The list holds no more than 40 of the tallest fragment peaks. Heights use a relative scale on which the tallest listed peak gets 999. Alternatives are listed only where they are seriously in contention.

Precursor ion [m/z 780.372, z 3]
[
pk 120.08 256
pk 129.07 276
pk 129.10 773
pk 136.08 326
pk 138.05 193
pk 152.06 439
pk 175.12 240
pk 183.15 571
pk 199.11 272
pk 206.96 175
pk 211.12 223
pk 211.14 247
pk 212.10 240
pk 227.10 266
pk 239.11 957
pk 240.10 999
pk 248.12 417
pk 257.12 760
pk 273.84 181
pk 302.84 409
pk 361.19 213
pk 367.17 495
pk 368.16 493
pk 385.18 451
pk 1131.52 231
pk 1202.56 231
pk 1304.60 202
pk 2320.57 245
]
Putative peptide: QQQPLPEGSATAGPGRESYHTQ
Reliability: 60%
Other contenders: something else [40%]
Annotated peaks: y2+ (248.12), y10+ (1131.52), y11+ (1202.56), b2+ (257.12), b3+ (385.18), y1-H2O+ (129.07), b2-H2O+ (239.11), b2-NH3+ (240.10), b3-H2O+ (367.17), b3-NH3+ (368.16), int(PL-CO) (183.15), int(PE-CO) (199.11), int(PL) (211.14), int(GPG) (212.10), int(PE) (227.10), Y immonium (136.08)

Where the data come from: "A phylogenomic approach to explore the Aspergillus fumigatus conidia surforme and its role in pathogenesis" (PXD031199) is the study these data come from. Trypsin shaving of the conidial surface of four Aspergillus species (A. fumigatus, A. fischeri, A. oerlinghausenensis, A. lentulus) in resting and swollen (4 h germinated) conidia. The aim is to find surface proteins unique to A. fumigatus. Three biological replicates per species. Proteolytic enzyme: trypsin. Instrument used: Q Exactive HF.